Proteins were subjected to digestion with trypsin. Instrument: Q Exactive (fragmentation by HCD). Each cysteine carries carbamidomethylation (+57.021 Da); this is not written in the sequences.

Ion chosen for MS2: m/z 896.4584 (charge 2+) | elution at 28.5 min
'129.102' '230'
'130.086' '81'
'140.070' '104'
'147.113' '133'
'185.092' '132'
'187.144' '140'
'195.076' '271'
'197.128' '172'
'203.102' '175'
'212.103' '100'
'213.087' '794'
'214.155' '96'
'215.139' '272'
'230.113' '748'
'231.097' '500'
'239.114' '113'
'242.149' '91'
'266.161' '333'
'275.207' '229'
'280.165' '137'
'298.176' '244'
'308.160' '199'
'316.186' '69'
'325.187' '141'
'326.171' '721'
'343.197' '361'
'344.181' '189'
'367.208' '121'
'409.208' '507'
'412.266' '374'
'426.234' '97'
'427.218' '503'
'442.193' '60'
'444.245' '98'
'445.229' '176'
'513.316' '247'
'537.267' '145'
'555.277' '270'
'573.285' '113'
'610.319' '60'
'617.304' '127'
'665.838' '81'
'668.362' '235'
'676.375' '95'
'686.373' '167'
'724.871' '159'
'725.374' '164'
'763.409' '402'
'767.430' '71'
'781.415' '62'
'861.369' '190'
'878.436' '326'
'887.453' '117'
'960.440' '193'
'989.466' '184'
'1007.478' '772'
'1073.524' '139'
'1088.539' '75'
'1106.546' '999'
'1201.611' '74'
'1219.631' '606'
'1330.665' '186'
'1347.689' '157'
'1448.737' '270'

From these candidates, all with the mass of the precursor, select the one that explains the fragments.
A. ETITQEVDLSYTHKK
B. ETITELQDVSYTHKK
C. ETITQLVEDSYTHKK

C: ETITQLVEDSYTHKK. Tally of matched b and y ions: 16 for A, 13 for B and 20 for C.

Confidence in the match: 0.99
Matched peaks:
1106.546: y9
213.087: b2-H2O
1007.478: y8
230.113: int. TQ
326.171: b3-H2O
1219.631: y10
427.218: b4-H2O
231.097: b2
763.409: y6
412.266: y3
343.197: int. ITQ
266.161: int. HK
878.436: y7
215.139: int. TI
1448.737: y12
555.277: b5-H2O
513.316: y4
668.362: b6-H2O
129.102: y1-H2O
275.207: y2
344.181: b3
1330.665: y11-NH3
989.466: y8-H2O
445.229: b4
203.102: a2
197.128: int. TI-H2O
686.373: b6
725.374: y12^2 13C
724.871: y12^2
1347.689: y11
325.187: int. ITQ-H2O
187.144: int. TI-CO
147.113: y1
367.208: int. THK
887.453: precursor-H2O^2
239.114: int. TH
573.285: b5
212.103: int. TQ-H2O
444.245: int. TITQ
214.155: int. QL-CO
676.375: y5
242.149: int. QL
130.086: y1-NH3
665.838: y11-NH3^2
1088.539: y9-H2O
1201.611: y10-H2O
767.430: b7-H2O
316.186: a3
781.415: y13^2
610.319: y10^2